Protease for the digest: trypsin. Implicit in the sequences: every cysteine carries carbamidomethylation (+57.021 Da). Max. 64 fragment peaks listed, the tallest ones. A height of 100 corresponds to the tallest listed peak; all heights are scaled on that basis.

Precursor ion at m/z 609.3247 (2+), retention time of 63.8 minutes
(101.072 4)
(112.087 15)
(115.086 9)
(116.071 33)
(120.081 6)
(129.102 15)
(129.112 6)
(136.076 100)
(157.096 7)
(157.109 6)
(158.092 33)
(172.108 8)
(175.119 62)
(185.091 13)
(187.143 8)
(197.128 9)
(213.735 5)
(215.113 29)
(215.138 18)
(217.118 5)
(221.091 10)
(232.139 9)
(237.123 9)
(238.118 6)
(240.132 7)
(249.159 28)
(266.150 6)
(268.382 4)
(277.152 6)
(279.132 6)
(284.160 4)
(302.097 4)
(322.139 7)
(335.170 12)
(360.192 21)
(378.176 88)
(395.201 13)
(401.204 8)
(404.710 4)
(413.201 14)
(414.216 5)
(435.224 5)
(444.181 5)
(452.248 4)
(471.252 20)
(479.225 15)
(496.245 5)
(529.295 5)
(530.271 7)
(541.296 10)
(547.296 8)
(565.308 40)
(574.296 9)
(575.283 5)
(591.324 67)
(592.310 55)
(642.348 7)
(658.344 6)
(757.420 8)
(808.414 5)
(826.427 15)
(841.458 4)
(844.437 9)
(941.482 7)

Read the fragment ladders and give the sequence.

For precursor m/z 609.3247 and charge 2+: neutral mass 1216.635 Da.

y fragments, read from the C-terminus, starting with one water and one proton (19.018):
y1 116.071: +97.053 = P
y2 217.118: +101.047 = T
y4 401.204: +184.086 = a gap consistent with P + S
y5 529.295: +128.091 = K
y6 658.344: +129.049 = E
y7 757.420: +99.076 = V
y8 844.437: +87.017 = S
y9 941.482: +97.045 = P
MH+ minus the last y ion: 276.16 = a gap consistent with L/I + Y

What the steps support is [276.16]PSVEK[184.086]TP; they leave the rest open.

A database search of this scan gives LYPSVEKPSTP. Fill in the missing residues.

- LY: calculated 276.147, observed 276.16
- PS: calculated 184.085, observed 184.086
Calculated mass 1216.634 Da; observed 1216.635 Da.

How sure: 99%
Fragment annotation: y1+ = 116.071, y2+ = 217.118, y4+ = 401.204, y5+ = 529.295, y6+ = 658.344, y7+ = 757.420, y8+ = 844.437, y9+ = 941.482, y9++ = 471.252, b2+ = 277.152, y8-H2O+ = 826.427, y8-NH3++ = 414.216, a2+ = 249.159, internal PSV-H2O = 266.150, internal PSV = 284.160, internal PSVE = 413.201, internal PSVEK = 541.296, immonium Y = 136.076